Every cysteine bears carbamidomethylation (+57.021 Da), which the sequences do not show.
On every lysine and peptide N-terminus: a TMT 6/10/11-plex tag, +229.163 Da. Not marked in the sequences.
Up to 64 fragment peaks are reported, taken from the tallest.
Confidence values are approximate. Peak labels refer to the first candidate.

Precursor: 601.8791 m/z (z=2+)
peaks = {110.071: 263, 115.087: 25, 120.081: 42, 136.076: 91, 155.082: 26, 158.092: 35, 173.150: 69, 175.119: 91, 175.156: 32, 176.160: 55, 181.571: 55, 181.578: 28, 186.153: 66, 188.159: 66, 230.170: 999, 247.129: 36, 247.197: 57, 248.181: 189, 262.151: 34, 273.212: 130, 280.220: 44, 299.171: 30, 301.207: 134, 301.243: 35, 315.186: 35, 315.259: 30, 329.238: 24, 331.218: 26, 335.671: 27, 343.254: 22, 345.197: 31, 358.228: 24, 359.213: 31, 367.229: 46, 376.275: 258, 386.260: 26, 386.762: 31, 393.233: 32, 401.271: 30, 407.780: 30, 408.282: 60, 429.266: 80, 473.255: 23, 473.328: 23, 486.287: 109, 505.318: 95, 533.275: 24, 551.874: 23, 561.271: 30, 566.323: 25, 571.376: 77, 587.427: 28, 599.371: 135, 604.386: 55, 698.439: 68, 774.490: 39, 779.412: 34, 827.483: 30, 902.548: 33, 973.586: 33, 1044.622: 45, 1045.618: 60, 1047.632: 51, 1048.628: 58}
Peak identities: cleaved tag = 230.17, a1 = 273.21, int QGL = 299.17, b1 = 301.21, y1 = 376.28, a2 = 401.27, b2 = 429.27, b3 = 486.29, y2 = 505.32, a4 = 571.38, b4 = 599.37, y3 = 604.39, b5 = 698.44, y5 = 774.49, b6 = 827.48, y6 = 902.55
Candidate sequences:
  AQGLVEK (confidence 99%)
Modifications: only the fixed ones
Chemical formula: C48[13C]8H97N11[15N]2O15
Calculated mass: 1201.7436 Da
Error: +0.0 ppm
Bonds covered: 6 of 6
Precursor neutral mass: 1201.744 Da
Residues the ladder does not order: none

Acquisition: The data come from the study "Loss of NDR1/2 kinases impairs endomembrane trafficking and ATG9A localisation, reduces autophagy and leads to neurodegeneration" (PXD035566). Sample species: Mus musculus. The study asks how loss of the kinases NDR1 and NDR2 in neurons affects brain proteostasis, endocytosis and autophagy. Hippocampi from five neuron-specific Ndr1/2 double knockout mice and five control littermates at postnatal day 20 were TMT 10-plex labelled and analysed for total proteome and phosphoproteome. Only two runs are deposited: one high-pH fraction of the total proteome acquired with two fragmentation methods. The sample: strain: C57BL/6J background; material: hippocampus; time: postnatal day 20; extract: total proteome (phospho-enrichment flow-through), high-pH reversed-phase fraction; tmt mix: 5 control and 5 Ndr1/2 double knockout hippocampi; fraction: high-pH fraction 4. Protease: trypsin. Run on Orbitrap Eclipse, fragmented with HCD.